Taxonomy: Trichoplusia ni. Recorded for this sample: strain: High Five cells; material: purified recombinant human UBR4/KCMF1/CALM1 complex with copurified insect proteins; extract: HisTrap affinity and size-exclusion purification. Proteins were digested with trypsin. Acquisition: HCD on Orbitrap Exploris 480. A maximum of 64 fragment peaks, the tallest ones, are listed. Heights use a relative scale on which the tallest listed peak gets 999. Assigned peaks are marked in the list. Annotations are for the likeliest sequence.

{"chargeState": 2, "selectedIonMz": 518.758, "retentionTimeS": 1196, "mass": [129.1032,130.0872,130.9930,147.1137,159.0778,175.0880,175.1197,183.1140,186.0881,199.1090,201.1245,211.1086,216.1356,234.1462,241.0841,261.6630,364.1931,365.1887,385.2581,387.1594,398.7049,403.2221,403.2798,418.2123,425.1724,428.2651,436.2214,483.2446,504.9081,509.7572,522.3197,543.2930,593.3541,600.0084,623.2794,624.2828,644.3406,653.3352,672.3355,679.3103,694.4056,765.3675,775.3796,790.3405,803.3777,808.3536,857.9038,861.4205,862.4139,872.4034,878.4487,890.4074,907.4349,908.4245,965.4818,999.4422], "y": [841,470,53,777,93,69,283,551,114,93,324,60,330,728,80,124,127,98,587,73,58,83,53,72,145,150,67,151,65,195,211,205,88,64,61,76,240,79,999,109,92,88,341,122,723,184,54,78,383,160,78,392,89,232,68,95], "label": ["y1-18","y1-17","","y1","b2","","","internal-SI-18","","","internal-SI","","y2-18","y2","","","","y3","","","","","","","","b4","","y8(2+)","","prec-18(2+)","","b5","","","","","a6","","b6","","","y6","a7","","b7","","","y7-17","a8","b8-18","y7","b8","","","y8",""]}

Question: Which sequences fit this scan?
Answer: {"ASIRDEMSK": "almost certain, 99%"}

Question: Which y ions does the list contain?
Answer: y1, y2, y3, y6, y7 and y8.

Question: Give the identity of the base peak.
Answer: The ion at m/z 672.3355 is b6, corresponding to the first 6 residues (ASIRDE), charge 1+.

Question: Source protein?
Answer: U5 small nuclear ribonucleoprotein 200 kDa helicase (LOC113505650, A0A7E5WTU0), residues 354 to 362.

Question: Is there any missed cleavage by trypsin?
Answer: n = 1; after R4.